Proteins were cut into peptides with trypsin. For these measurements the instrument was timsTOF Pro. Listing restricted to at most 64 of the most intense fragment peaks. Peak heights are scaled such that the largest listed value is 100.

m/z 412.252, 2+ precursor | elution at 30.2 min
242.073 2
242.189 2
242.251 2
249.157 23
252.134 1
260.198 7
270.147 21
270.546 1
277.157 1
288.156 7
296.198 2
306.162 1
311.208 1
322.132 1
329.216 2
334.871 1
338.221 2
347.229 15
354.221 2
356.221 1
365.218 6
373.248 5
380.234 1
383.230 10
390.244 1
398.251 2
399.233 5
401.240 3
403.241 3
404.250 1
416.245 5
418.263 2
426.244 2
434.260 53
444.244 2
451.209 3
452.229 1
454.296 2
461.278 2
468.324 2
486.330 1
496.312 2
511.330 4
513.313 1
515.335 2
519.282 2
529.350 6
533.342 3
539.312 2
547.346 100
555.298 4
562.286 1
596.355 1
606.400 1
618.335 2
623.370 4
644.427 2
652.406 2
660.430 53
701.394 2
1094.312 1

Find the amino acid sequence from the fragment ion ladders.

Precursor at m/z 412.252 and 2+, hence neutral mass 822.489 Da.

Here is the y series, read from the C-terminus and starting from water plus a proton (19.018):
y2 260.198: +241.180 = possibly K + L/I (order not shown)
y3 347.229: +87.031 = S
y4 434.260: +87.031 = S
y5 547.346: +113.086 = L/I
y6 660.430: +113.084 = L/I
MH+ - last y ion: 163.07 = Y

For the b series, read from the N-terminus and start from a proton (1.007):
b2 277.157: +276.150 = possibly L/I + Y (order not shown)
b3 390.244: +113.087 = L/I

Partial sequence: YLLSS<gap 241.180>. L stands for leucine or isoleucine, which have the same mass.

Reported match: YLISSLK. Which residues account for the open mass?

241.180 = LK (calculated 241.179)
Calculated mass 822.485 Da; observed 822.489 Da.

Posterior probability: 99%
Annotated peaks:
ion	m/z
y2-H2O	242.19
a2	249.16
y2	260.20
int(ISS-H2O)	270.15
b2	277.16
int(ISS)	288.16
y3-H2O	329.22
y3	347.23
b3	390.24
int(LISS)	401.24
parent-H2O 2+	403.24
y4-H2O	416.25
y4	434.26
y5	547.35
y6	660.43